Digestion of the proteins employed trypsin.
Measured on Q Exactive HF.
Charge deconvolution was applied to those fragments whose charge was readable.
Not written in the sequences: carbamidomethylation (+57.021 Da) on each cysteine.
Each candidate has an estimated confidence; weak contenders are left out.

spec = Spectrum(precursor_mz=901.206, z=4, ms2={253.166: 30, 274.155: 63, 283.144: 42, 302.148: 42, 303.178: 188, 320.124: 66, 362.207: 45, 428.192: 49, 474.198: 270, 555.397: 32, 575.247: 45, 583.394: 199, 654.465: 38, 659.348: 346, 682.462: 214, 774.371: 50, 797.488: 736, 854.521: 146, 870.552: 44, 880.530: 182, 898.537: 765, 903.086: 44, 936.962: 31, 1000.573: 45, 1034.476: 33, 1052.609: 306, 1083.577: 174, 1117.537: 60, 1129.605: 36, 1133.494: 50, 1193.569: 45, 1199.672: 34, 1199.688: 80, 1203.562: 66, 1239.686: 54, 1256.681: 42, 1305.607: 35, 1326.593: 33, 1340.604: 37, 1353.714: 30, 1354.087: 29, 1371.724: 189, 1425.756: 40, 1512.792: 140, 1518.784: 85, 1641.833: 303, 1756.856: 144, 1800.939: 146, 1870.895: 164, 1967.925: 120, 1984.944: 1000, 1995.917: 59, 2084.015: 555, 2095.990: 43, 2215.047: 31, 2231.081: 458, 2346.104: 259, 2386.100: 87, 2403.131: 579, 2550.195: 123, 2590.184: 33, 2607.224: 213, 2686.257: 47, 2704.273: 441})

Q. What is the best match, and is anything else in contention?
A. LRLTVVDTPGFGDFVNNDESWRPIVDNIEQR
ID confidence: 98%

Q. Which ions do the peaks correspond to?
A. y16 1984.944, b8 898.537, b7 797.488, y20 2403.131, y17 2084.015, y18 2231.081, y23 2704.273, y5 659.348, b10 1052.609, y13 1641.833, int. PGFGD 474.198, y19 2346.104, b6 682.462, y22 2607.224, b5 583.394, b13 1371.724, y2 303.178, b8-H2O 880.530, y9 1083.577, y15 1870.895, y14 1756.856, y12 1512.792, y21 2550.195, y16-NH3 1967.925, y20-NH3 2386.100, b14 1518.784, int. FGD 320.124, y10 1239.686, y6 774.371, y23-H2O 2686.257, y20-NH3++ 1193.569, int. PGF 302.148, y11 1425.756, a6 654.465, b11 1199.672, y22-NH3 2590.184, a5 555.397, b13-H2O 1353.714, b2-NH3 253.166